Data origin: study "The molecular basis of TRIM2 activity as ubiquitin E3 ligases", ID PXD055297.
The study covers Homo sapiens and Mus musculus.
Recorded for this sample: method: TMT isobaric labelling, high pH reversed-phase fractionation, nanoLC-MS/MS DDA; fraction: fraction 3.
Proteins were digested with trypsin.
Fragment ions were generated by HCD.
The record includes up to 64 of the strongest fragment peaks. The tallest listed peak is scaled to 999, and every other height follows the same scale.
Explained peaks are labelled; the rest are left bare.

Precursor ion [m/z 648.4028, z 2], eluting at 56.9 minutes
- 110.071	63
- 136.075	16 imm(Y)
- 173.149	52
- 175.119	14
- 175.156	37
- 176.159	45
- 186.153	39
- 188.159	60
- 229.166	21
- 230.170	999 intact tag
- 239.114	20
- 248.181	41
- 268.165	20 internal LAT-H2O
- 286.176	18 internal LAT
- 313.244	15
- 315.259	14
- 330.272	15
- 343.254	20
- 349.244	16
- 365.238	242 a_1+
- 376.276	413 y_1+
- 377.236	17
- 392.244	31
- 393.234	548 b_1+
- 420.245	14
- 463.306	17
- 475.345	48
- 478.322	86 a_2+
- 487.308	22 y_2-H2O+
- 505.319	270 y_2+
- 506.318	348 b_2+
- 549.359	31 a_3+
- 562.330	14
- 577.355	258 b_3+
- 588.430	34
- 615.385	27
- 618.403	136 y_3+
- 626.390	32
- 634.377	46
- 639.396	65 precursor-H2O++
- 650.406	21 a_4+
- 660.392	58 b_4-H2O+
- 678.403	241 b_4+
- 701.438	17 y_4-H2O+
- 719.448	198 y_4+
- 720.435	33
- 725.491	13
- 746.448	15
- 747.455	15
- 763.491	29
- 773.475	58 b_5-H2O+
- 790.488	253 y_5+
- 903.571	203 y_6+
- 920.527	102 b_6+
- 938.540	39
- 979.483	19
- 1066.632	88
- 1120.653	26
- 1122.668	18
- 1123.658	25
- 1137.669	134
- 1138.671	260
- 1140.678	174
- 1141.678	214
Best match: (tmt)-YLATIEK(tmt) (prob. 75%); (tmt)-YIATIEK(tmt) (prob. 20%)
I/L variants: identical fragment masses.
Measured neutral mass: 1294.791 Da